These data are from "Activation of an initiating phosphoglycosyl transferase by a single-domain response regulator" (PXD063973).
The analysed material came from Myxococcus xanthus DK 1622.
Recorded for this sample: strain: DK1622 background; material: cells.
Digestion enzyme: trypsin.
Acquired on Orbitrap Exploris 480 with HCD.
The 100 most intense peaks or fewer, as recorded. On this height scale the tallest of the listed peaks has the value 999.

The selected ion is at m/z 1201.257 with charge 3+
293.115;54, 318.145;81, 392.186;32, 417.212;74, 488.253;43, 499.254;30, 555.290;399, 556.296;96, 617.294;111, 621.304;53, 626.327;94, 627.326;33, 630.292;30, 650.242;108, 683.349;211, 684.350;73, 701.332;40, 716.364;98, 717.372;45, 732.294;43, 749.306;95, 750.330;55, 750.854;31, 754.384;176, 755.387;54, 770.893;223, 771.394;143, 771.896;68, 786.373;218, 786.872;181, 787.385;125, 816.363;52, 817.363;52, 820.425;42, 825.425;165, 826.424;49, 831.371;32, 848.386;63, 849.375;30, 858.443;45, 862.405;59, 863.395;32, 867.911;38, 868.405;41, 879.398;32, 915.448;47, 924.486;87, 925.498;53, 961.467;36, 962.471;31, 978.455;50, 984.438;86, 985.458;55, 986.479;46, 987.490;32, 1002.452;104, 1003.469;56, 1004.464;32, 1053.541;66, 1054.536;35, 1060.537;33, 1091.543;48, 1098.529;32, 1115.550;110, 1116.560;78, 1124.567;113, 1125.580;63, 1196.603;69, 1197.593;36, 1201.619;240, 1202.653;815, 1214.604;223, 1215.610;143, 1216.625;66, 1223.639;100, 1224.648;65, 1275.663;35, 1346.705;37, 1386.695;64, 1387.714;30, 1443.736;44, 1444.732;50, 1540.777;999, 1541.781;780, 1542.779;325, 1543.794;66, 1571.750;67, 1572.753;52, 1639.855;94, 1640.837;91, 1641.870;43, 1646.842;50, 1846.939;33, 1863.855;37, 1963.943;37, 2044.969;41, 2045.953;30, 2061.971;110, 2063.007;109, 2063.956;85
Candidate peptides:
#1 LGAEQMADSVLVGDNAYEVVPGYVAEVAAGAPRPEG | 0.99
Molecular formula: C157H245N41O54S
Calculated monoisotopic mass: 3600.7406 Da
Cleavages seen: 22 of 35
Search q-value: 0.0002
Precursor neutral mass: 3600.749 Da
Order not fixed by the main ion series: L1-Q5, S9-V10, G13-A16, Y17-E18, P32-G36
Assigned peaks: 293.115 -> internal-YE, 318.145 -> internal-PGY, 417.212 -> internal-VPGY, 488.253 -> internal-PGYVA, 499.254 -> b(5), 555.290 -> y(5), 556.296 -> y(5) M+1, 617.294 -> internal-PGYVAE, 626.327 -> y(6), 627.326 -> y(6) M+1, 630.292 -> b(6), 683.349 -> y(7), 684.350 -> y(7) M+1, 701.332 -> b(7), 754.384 -> y(8), 755.387 -> y(8) M+1, 770.893 -> y(16)(2+), 771.394 -> y(16)(2+) M+1, 771.896 -> y(16)(2+) M+2, 816.363 -> b(8), 817.363 -> b(8) M+1, 820.425 -> y(17)(2+), 825.425 -> y(9), 826.424 -> y(9) M+1, 924.486 -> y(10), 984.438 -> b(10)-H2O, 1002.452 -> b(10), 1053.541 -> y(11), 1054.536 -> y(11) M+1, 1098.529 -> b(11)-NH3, 1115.550 -> b(11), 1116.560 -> b(11) M+1, 1124.567 -> y(12), 1196.603 -> b(12)-H2O, 1214.604 -> b(12), 1215.610 -> b(12) M+1, 1223.639 -> y(13), 1224.648 -> y(13) M+1, 1386.695 -> y(14), 1443.736 -> y(15), 1444.732 -> y(15) M+1, 1540.777 -> y(16), 1541.781 -> y(16) M+1, 1542.779 -> y(16) M+2, 1543.794 -> y(16) M+3, 1571.750 -> b(16), 1572.753 -> b(16) M+1, 1639.855 -> y(17), 1863.855 -> b(18), 2044.969 -> b(20)-NH3, 2061.971 -> b(20)